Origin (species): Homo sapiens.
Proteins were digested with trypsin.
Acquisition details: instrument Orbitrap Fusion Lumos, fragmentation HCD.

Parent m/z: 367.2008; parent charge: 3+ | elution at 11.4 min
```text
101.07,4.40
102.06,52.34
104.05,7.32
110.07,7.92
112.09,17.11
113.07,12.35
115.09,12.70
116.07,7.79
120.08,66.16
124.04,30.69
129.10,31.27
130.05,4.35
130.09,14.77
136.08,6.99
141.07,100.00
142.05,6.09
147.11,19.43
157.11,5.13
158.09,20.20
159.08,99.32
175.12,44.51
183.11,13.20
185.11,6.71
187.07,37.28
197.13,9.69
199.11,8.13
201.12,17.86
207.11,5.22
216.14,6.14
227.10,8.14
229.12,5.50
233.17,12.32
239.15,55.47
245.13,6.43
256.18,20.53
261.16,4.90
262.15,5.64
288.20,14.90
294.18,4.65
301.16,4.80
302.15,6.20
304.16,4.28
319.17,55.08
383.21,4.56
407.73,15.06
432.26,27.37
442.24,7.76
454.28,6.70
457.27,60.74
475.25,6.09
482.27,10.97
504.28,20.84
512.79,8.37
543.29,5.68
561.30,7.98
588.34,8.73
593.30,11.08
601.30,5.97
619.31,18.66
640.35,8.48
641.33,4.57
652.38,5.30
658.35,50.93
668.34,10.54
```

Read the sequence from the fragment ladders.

Precursor record: m/z 367.2008 | charge 3+ | neutral mass 1098.581 Da.

y series from the C-terminal end, starting value H2O + H+ (19.018):
y1 175.12: +156.10 = R
y2 262.15: +87.03 = S
y3 319.17: +57.02 = G
y4 432.26: +113.09 = L/I
y5 561.30: +129.04 = E
y6 658.35: +97.05 = P
Delta mass, final y ion to intact peptide (MH+): 441.24 = a stretch of undetermined residues

b series, reading in from the N-terminus, initial value a proton (1.007):
b(n) 187.07: +186.06 = possibly W, or A + D, or E + G (order not shown)
b(n) 442.24: +255.17 = possibly R + V (order not shown)
b(n) 668.34: +226.10 = possibly E + P (order not shown)

Partial sequence: [186.06][255.17]PELGSR. Leu and Ile weigh the same, so both are written L.

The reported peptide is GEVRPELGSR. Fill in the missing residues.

GE accounts for the 186.06 gap (calc. 186.064).
VR accounts for the 255.17 gap (calc. 255.170).
The whole peptide comes to 1098.578 Da, against 1098.581 measured.

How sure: 0.99
Interpreted peaks: 102.06: immonium E; 112.09: immonium R-NH3; 157.11: y1-H2O; 158.09: y1-NH3; 159.08: a2; 175.12: y1; 187.07: b2; 199.11: PE-CO internal; 201.12: EV-CO internal; 227.10: PE internal; 229.12: EV internal; 245.13: y2-NH3; 256.18: VR internal; 262.15: y2; 301.16: y3-H2O; 302.15: y3-NH3; 319.17: y3; 407.73: y7²⁺; 432.26: y4; 442.24: b4; 457.27: y8²⁺; 482.27: EVRP internal; 512.79: y9-H2O²⁺; 543.29: y5-H2O; 561.30: y5; 640.35: y6-H2O; 641.33: y6-NH3; 658.35: y6; 668.34: b6